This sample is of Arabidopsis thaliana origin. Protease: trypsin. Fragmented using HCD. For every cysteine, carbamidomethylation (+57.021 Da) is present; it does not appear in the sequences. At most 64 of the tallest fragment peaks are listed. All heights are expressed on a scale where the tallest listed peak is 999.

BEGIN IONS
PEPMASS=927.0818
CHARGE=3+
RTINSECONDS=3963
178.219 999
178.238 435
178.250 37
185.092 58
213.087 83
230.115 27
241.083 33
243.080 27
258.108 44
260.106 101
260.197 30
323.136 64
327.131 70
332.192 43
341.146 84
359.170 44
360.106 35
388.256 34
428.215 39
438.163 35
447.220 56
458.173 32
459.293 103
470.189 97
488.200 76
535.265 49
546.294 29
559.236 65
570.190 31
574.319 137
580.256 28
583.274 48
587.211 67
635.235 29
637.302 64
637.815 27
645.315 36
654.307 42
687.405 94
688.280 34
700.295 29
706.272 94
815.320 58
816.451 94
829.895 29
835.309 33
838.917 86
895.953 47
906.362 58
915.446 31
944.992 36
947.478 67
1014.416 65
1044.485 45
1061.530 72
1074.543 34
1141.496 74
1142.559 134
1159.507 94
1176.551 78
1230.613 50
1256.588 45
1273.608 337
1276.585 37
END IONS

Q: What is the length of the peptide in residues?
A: Residue count: 24.

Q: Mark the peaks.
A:
* 260.197 = y2 +IK
* 388.256 = y3 +Q
* 459.293 = y4 +A
* 574.319 = y5 +D
* 687.405 = y6 +I
* 816.451 = y7 +E
* 947.478 = y8 +M
* 1061.530 = y9 +N
* 1176.551 = y10 +D
* 1273.608 = y11 +P
* 637.302 = y11++
* 488.200 = b4
* 915.446 = b8
* 1044.485 = b9 +E
* 1159.507 = b10 +D
* 580.256 = b10++
* 1256.588 = y11-NH3
* 213.087 = b2-H2O
* 341.146 = b3-H2O
* 470.189 = b4-H2O
* 583.274 = b5-H2O
* 654.307 = b6-H2O
* 1141.496 = b10-H2O
* 327.131 = internal PDN
* 360.106 = internal DED
* 428.215 = internal IDAQ
* 458.173 = internal PDNM
* 587.211 = internal PDNME
* 700.295 = internal PDNMEI

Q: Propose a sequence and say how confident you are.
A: ETQELAKDEDM[Oxidation]AEPDNMEIDAQIK (99%)

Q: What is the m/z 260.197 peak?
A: The ion at m/z 260.197 is y2, corresponding to the last 2 residues (IK), charge 1+.